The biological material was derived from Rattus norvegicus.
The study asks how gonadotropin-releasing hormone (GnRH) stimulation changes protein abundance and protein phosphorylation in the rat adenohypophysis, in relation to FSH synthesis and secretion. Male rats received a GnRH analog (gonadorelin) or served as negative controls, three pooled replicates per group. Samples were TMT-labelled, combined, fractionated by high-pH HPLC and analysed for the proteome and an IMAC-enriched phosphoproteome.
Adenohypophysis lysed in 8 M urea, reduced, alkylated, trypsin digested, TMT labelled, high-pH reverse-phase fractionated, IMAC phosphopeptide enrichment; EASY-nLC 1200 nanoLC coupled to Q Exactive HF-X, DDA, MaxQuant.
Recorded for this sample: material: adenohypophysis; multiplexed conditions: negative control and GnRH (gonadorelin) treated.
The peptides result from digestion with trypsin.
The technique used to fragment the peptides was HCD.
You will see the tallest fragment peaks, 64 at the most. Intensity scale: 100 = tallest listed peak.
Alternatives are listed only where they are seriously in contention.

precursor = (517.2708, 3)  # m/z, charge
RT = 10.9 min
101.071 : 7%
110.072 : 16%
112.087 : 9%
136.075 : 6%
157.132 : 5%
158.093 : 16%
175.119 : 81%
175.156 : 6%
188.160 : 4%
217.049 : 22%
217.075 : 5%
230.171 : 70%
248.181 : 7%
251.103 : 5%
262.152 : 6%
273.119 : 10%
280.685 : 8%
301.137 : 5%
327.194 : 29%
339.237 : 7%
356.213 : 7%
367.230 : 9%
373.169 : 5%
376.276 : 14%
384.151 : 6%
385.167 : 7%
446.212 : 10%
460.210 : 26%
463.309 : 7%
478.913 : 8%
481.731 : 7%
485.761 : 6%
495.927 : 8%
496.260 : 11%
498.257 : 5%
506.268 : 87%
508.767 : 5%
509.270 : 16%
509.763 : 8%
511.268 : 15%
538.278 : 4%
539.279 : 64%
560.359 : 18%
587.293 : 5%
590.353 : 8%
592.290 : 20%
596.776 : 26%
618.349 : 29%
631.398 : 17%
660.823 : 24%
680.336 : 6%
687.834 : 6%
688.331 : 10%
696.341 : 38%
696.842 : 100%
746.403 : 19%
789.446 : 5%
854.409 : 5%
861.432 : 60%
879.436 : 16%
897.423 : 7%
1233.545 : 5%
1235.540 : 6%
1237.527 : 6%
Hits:
- (+229.16)-HGDAASEAPSK(+229.16) with a sodium ion in place of a proton (+21.982 Da) (unlocalised) 0.90
From protein: Chromogranin-A (Chga, P10354) | Position in protein: 132-142
Peak annotations: Imm-H 110.07 | intact tag 230.17 | y3²⁺ 280.69 | a1 339.24 | b1 367.23 | y1 376.28 | b7²⁺ 460.21 | y2 463.31 | y8²⁺ 506.27 | parent-H2O³⁺ 511.27 | b3 539.28 | y3 560.36 | y10²⁺ 592.29 | y4 631.40